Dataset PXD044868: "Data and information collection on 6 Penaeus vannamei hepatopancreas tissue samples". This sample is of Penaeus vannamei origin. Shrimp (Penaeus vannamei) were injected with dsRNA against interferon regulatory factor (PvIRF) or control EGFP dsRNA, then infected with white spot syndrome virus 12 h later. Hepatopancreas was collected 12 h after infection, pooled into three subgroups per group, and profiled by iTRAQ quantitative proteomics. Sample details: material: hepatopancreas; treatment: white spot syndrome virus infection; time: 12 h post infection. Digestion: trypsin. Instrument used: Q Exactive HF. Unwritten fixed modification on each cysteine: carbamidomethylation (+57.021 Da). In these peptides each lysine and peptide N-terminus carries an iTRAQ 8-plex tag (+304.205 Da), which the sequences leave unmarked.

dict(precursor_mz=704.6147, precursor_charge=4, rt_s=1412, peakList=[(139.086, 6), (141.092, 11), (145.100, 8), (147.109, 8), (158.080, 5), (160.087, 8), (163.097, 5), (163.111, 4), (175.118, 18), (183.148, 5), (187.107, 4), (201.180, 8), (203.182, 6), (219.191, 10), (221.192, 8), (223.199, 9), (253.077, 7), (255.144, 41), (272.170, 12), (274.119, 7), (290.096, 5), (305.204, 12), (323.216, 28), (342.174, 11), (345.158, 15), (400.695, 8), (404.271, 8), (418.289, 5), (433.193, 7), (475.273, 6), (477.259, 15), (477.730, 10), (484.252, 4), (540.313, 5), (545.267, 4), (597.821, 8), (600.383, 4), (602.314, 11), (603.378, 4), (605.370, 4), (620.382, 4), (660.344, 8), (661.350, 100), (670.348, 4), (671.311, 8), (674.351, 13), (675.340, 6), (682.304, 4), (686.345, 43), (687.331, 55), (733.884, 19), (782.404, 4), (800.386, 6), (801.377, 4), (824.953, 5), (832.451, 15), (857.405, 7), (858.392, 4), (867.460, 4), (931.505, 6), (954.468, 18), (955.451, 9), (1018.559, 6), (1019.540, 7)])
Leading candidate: GDP[+15.9949]GKDGSAGPIGQPGPTGPSGER [0.40]
Precursor neutral mass: 2814.430 Da
Annotated peaks: 175.118: y1 | 545.267: y5 | 800.386: y8 | 400.695: y8++ | 857.405: y9 | 954.468: y10 | 477.730: y10++ | 675.340: y14++ | 477.259: b2 | 540.313: b5++ | 597.821: b6++ | 733.884: b10++ | 782.404: b11++ | 867.460: b13++ | 931.505: b14++ | 661.350: b8-NH3++